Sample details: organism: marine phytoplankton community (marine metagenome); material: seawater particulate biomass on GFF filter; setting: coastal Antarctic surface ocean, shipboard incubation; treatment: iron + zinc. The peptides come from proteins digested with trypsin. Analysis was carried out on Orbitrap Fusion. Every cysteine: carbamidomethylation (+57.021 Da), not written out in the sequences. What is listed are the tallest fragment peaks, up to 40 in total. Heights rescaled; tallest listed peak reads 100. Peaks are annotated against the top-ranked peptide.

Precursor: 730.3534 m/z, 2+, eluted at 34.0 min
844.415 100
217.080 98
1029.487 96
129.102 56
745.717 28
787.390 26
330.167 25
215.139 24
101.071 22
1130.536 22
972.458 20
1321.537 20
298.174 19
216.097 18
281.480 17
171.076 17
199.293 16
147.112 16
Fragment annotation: 147.11 y1 | 787.39 y7 | 844.42 y8 | 972.46 y10 | 1029.49 y11 | 1130.54 y12 | 217.08 b2 | 330.17 b3 | 129.10 y1-H2O | 215.14 internal-LT | 216.10 internal-NT | 101.07 imm(Q)
Top candidate: TDLTGGAGPNTQAEK
Probability: 0.99
Could also be: -
Mods: none
Stretches of unproven order: T1-D2, G6-A7, P9-E14